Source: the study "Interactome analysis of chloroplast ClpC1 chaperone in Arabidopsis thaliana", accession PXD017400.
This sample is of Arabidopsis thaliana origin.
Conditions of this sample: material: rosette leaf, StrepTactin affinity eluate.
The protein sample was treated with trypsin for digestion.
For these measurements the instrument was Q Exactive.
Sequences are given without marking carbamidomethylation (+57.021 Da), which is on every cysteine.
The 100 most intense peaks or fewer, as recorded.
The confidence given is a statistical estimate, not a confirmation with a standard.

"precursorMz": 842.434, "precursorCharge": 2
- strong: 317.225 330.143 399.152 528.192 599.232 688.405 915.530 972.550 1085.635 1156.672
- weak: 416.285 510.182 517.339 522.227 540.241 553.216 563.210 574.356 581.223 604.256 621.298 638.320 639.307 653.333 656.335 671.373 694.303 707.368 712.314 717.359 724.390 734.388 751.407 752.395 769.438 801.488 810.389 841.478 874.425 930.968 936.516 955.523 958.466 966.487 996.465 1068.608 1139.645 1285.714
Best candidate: (pyro)-QSAEEAIGNLNGTVIGK
Estimated confidence: 99%
Modified residues: cyclisation to pyroglutamate on the N-terminus
Elemental formula: C71H118N20O27
Theoretical neutral mass: 1682.8475 Da
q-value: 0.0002
Order not shown by the fragments: Q1-E4, V14-K17
Assignments:
399.152,b4
416.285,y4
510.182,b5-H2O
517.339,y5
528.192,b5
574.356,y6
581.223,b6-H2O
599.232,b6
671.373,y7-NH3
688.405,y7
694.303,b7-H2O
712.314,b7
734.388,y15-H2O 2+
801.488,y8
915.530,y9
955.523,y10-NH3
972.550,y10
996.465,b10
1068.608,y11-NH3
1085.635,y11
1139.645,y12-NH3
1156.672,y12
1285.714,y13